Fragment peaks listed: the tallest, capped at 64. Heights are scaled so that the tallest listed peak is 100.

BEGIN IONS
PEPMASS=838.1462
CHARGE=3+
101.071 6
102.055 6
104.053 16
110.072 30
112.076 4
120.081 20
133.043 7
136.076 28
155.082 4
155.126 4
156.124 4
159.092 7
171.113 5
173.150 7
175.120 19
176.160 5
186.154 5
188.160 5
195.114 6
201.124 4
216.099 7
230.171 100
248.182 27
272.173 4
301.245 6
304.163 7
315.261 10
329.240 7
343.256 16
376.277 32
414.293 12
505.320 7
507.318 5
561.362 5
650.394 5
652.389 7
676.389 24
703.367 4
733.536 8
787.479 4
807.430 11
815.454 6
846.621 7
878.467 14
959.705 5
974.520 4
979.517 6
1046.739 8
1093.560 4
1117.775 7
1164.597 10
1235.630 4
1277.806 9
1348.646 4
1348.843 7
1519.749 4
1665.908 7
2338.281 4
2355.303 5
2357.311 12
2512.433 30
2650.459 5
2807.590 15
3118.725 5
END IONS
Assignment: [TMT6plex]-LAFDMATNAAC[Carbamidomethyl]ASLLK[TMT6plex]K[TMT6plex] - confident
Calculated mass: 2511.4162 Da | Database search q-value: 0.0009 | From protein: Osteoclast-stimulating factor 1 (OSTF1, Q92882)
Fragment matches:
| m/z | ion |
|---|---|
| 376.28 | y1 |
| 733.54 | y2 |
| 846.62 | y3 |
| 959.71 | y4 |
| 1046.74 | y5 |
| 1117.78 | y6 |
| 1277.81 | y7 |
| 1348.84 | y8 |
| 343.26 | b1 |
| 414.29 | b2 |
| 561.36 | b3 |
| 676.39 | b4 |
| 807.43 | b5 |
| 878.47 | b6 |
| 979.52 | b7 |
| 1093.56 | b8 |
| 1164.60 | b9 |
| 1235.63 | b10 |
| 315.26 | a1 |
| 2512.43 | precursor |
| 104.05 | immonium M |
| 120.08 | immonium F |
| 133.04 | immonium C(cam) |
| 230.17 | whole tag |

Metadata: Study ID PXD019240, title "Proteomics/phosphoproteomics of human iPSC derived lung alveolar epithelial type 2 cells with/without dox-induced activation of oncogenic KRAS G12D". The biological material was derived from Homo sapiens. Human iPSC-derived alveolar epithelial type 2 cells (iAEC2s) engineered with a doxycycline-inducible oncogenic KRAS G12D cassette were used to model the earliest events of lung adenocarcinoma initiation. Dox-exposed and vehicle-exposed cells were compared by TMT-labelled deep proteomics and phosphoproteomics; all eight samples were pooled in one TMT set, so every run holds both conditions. Conditions of this sample: strain: iPSC line with NKX2-1 GFP and SFTPC tdTomato reporters; material: iPSC-derived alveolar epithelial type 2 cells; genotype: doxycycline-inducible KRAS G12D in AAVS1; extract: whole proteome; tmt mix: doxycycline vs vehicle. Protease for the digest: trypsin. The data come from Q Exactive HF-X. Where isotope peaks gave a fragment's charge, it was converted to its singly charged m/z.